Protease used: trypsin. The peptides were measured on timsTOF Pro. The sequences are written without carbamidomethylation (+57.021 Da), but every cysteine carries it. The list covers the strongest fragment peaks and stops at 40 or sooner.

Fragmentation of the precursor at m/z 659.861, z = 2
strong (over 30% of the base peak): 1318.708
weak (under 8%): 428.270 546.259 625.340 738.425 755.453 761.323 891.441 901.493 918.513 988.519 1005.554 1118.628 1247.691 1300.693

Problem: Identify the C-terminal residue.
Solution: Arginine, R.

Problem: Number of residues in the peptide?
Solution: Number of residues: 11.

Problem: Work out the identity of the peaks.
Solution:
428.270: y3
755.453: y6
918.513: y7
1005.554: y8
1118.628: y9
1247.691: y10
891.441: b8
625.340: y5-NH3
738.425: y6-NH3
901.493: y7-NH3
988.519: y8-NH3
546.259: b5-H2O
1318.708: precursor

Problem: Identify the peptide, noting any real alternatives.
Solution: AELSYLVDRPR
Estimated confidence: 99%
Not ruled out: nothing close

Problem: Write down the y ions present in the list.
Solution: y3, y6, y7, y8, y9 and y10.

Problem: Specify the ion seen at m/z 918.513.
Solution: The signal at m/z 918.513 corresponds to y7, namely the last 7 residues (YLVDRPR), charge 1+.

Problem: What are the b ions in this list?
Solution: b8.